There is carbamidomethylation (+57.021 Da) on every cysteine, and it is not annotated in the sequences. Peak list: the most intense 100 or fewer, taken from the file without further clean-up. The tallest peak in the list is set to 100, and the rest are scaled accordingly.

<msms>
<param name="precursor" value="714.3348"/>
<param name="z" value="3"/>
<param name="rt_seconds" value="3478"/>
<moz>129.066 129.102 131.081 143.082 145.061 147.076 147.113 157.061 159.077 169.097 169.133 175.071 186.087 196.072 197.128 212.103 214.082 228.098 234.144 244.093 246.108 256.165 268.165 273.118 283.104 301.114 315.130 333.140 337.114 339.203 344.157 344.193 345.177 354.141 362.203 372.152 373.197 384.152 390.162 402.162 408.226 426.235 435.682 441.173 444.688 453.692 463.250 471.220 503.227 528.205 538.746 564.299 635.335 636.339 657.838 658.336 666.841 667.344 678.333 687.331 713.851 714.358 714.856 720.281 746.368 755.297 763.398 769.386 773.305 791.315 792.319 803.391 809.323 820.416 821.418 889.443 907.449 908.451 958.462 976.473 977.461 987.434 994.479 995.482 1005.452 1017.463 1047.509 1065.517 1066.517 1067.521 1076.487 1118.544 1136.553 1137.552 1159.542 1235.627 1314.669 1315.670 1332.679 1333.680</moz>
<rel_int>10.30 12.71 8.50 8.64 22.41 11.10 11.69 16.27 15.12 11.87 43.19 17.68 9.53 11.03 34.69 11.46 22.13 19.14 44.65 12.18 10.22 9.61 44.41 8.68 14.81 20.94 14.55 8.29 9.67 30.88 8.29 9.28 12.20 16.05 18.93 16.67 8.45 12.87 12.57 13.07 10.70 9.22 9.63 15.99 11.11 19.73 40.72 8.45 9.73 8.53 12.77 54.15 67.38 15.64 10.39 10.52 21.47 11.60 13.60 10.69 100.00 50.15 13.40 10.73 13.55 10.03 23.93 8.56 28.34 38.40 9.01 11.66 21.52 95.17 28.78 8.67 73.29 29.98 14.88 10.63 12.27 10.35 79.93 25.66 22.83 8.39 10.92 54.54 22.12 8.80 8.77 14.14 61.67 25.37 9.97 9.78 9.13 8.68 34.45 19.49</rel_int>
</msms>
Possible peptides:
- GSSSASSSSAPVAASSGQATTQSK (99%)
Molecular formula: C83H141N27O39
Theoretical neutral mass: 2139.9880 Da
Error: -2.5 ppm
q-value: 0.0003
Neutral mass: 2139.983 Da
Termini: one end was not made by the enzyme
Order taken from the database: G1-S2, S3-A5, S6-A10
Assigned peaks: 820.416 -> y8, 994.479 -> y10, 907.449 -> y9, 635.335 -> y6, 1136.553 -> y12, 1065.517 -> y11, 564.299 -> y5, 234.144 -> y2, 268.165 -> int. APV, 169.133 -> int. PV-CO, 463.250 -> y4, 791.315 -> b10-H2O, 197.128 -> int. PV, 1332.679 -> y14, 339.203 -> int. APVA, 908.451 -> y9 M+1, 821.418 -> y8 M+1, 995.482 -> y10 M+1, 1137.552 -> y12 M+1, 763.398 -> y7, 1005.452 -> b12, 145.061 -> b2, 214.082 -> b3-H2O, 1066.517 -> y11 M+1, 809.323 -> b10, 666.841 -> y14²⁺, 301.114 -> b4-H2O, 1333.680 -> y14 M+1, 228.098 -> int. SSA-H2O, 362.203 -> y3, 175.071 -> int. SS, 372.152 -> b5-H2O, 157.061 -> int. SS-H2O, 636.339 -> y6 M+1, 159.077 -> int. SA, 1118.544 -> y12-H2O, 746.368 -> y7-NH3, 129.102 -> y1-H2O, 390.162 -> b5, 977.461 -> y10-NH3, 345.177 -> y3-NH3, 169.097 -> int. AP, 147.113 -> y1, 803.391 -> y8-NH3, 667.344 -> y14²⁺ M+1, 147.076 -> int. SS-CO, 1047.509 -> y11-H2O, 720.281 -> b9-H2O, 976.473 -> y10-H2O, 658.336 -> y14-NH3²⁺, 657.838 -> y14-H2O²⁺, 987.434 -> b12-H2O, 246.108 -> int. SSA, 1235.627 -> y13, 186.087 -> int. GQ, 344.193 -> y3-H2O, 426.235 -> int. PVAAS, 1314.669 -> y14-H2O, 792.319 -> b10-H2O M+1, 1067.521 -> y11 M+2, 1076.487 -> b13, 273.118 -> int. SGQ, 1315.670 -> y14-H2O M+1, 889.443 -> y9-H2O, 143.082 -> int. AA, 131.081 -> int. SA-CO, 373.197 -> y7-H2O²⁺, 333.140 -> int. SSSA, 344.157 -> int. SGQA

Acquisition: Protease for the digest: trypsin. The instrument was Orbitrap Exploris 480, and the fragmentation method was HCD.